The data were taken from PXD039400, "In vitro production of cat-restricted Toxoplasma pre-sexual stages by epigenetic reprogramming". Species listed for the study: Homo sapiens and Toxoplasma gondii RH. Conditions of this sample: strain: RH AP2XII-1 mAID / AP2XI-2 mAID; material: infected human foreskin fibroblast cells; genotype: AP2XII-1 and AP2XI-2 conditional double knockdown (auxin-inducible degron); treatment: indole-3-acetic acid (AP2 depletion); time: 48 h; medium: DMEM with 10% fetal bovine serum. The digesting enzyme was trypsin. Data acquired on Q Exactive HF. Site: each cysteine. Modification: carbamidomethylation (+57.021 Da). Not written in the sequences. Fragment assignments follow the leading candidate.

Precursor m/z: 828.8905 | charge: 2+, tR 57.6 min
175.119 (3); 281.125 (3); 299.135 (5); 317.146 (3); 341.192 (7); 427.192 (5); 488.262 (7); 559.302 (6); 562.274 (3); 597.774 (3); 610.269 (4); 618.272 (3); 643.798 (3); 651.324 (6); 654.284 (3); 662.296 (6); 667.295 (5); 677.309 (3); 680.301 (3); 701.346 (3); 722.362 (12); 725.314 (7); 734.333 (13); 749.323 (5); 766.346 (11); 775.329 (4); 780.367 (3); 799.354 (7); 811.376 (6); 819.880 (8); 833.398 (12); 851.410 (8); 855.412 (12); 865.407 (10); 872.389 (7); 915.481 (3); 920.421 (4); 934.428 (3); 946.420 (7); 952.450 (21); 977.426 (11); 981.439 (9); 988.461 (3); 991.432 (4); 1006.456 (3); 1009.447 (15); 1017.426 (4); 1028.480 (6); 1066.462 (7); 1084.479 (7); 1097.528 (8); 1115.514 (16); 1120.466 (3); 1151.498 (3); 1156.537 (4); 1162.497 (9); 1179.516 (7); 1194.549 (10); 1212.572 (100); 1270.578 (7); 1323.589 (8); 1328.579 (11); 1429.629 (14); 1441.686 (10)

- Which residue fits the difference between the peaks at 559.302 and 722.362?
  It works out to 163.060, which fits tyrosine (Y) (residue mass 163.063).

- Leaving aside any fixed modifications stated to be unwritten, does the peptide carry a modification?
  No modification to report.

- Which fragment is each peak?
  - 299.135: b3-H2O
- 317.146: b3
- 341.192: y3
- 427.192: b4-H2O
- 488.262: y4
- 559.302: y5
- 597.774: y10-H2O++
- 662.296: y11-NH3++
- 722.362: y6
- 725.314: internal-PYTEYA
- 819.880: prec-H2O++
- 833.398: y7-H2O
- 851.410: y7
- 934.428: y8-H2O
- 952.450: y8
- 1115.514: y9
- 1151.498: b10-H2O
- 1194.549: y10-H2O
- 1212.572: y10
- 1323.589: y11-NH3
- 1441.686: y12

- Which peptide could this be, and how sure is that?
  QSTQPYTEYAFHGK
Confidence: 99%

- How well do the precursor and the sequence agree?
  Calculated m/z 828.8863 implies an error of +5.1 ppm.

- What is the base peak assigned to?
  m/z 1212.572 corresponds to y10, i.e. the last 10 residues (PYTEYAFHGK), charge 1+.

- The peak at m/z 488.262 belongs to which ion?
  The ion y4 gives the peak at m/z 488.262; it corresponds to the last 4 residues (FHGK), charge 1+.